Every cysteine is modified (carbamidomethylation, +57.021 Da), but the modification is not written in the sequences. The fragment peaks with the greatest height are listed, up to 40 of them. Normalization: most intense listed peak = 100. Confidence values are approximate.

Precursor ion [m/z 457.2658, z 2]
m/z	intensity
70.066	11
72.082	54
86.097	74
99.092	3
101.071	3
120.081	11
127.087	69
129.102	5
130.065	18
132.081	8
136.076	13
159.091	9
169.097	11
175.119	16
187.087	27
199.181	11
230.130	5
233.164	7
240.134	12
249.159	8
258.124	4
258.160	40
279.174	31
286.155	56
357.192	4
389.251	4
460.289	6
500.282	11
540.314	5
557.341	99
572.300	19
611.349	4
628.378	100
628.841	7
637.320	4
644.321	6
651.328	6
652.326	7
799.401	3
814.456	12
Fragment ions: y1 +R = 175.119, y3 +LT = 389.251, y4 +A = 460.289, y5 +P = 557.341, y5^2+ = 279.174, y6 +A = 628.378, y7 +W = 814.456, b2 +VW = 286.155, b3 +A = 357.192, y5-NH3 = 540.314, y6-NH3 = 611.349, a2 = 258.160, AP internal = 169.097, WA-CO internal = 230.130, APA internal = 240.134, WA internal = 258.124, P immonium = 70.066, V immonium = 72.082, L/I immonium = 86.097, W immonium = 159.091
Best match: VWAPALTR, probability 0.99
Theoretical neutral mass: 912.5181 Da; Intensity explained: 69%; Bond coverage: 6 of 7; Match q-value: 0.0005; Measured neutral mass: 912.517 Da; Order taken from the database: L6-T7

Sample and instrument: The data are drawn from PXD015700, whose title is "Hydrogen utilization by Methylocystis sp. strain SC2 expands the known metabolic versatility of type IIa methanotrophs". This sample is of Methylocystis hydrogenophila origin. Protease: trypsin. The mass spectrometer used for acquisition was Q Exactive.